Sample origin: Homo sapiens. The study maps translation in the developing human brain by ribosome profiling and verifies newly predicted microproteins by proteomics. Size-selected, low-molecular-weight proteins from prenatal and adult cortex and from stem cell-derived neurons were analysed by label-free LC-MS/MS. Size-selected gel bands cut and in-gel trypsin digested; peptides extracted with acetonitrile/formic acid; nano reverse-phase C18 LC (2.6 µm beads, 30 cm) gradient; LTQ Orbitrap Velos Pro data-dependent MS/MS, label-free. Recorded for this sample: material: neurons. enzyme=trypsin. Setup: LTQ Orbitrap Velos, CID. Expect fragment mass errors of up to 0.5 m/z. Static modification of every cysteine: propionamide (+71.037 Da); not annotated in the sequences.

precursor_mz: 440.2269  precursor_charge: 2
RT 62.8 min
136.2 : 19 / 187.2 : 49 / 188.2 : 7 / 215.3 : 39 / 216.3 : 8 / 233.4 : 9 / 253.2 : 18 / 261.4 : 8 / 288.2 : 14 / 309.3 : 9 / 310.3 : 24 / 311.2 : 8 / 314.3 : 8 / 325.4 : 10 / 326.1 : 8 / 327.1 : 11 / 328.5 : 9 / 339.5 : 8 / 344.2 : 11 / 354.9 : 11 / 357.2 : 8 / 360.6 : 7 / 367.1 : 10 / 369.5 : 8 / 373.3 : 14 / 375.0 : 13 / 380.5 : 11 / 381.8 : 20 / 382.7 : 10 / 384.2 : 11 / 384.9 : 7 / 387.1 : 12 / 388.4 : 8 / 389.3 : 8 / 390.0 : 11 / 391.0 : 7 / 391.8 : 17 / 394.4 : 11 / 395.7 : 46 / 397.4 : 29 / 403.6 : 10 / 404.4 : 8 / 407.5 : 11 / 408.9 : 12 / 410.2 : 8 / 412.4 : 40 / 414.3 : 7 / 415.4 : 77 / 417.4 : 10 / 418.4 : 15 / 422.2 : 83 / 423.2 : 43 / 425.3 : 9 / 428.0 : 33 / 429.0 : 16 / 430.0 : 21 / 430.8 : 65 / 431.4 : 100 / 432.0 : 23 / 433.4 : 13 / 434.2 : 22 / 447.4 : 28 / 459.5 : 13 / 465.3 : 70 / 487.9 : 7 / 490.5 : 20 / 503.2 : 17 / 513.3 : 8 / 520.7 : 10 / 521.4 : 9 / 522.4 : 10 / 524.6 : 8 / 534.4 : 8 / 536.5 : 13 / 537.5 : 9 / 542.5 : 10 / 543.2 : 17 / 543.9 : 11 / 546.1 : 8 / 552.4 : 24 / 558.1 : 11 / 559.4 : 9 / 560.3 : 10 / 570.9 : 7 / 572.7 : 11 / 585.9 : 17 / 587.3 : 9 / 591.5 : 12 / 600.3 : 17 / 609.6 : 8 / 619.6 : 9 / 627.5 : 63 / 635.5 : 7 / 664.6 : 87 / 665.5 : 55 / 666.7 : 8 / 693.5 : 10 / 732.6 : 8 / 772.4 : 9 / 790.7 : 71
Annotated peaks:
immonium Y 136.2
a2 187.2
b2 215.3
y2 253.2
b3-H2O 310.3
b3 328.5
b4-H2O 397.4
b4 415.4
p-H2O²⁺ 431.4
y4 465.3
y5-H2O 534.4
y5 552.4
b6 627.5
Peptide: LTISPDYA
Reliability: probable
Modified residues: none | Molecular formula: C40H62N8O14 | Monoisotopic mass: 878.4385 Da | Explained intensity: 28% | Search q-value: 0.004 | Observed mass: 878.439 Da | Termini: one end was not made by the enzyme | Residues whose order the peaks leave open: L1-T2, P5-D6, Y7-A8